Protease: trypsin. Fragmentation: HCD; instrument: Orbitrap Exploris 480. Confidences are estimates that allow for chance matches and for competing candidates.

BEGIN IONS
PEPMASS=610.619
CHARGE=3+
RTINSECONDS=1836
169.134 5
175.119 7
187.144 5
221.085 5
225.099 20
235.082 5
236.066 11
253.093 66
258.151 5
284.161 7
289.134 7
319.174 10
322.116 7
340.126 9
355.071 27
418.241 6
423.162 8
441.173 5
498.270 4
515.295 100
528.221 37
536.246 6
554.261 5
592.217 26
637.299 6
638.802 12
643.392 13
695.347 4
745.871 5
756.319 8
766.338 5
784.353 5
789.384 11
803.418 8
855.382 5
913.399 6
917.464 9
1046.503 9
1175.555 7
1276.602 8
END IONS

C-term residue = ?
The residue is arginine (R).

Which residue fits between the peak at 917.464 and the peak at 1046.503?
The match is glutamate (E): gap 129.039, residue mass 129.043.

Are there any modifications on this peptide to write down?
Yes, the peptide bears carbamidomethylation on C10.

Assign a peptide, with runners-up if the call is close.
1) DHSTLTEENC[Carbamidomethyl]KPVGSR - 99%

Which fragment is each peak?
175.119 y1, 225.099 a2, 235.082 b2-18, 253.093 b2, 258.151 y5^2, 289.134 int C[Carbamidomethyl]K, 319.174 y3, 322.116 b3-18, 340.126 b3, 418.241 y4, 423.162 b4-18, 441.173 b4, 498.270 y5-17, 515.295 y5, 536.246 b5-18, 554.261 b5, 637.299 b6-18, 638.802 y11^2, 643.392 y6, 695.347 y12^2, 745.871 y13^2, 766.338 b7-18, 784.353 b7, 789.384 y14^2, 803.418 y7, 913.399 b8, 917.464 y8, 1046.503 y9, 1175.555 y10, 1276.602 y11

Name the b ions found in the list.
b2, b3, b4, b5, b7 and b8.

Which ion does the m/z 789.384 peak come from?
The ion y14^2 accounts for m/z 789.384: the last 14 residues (STLTEENCKPVGSR), charge 2+.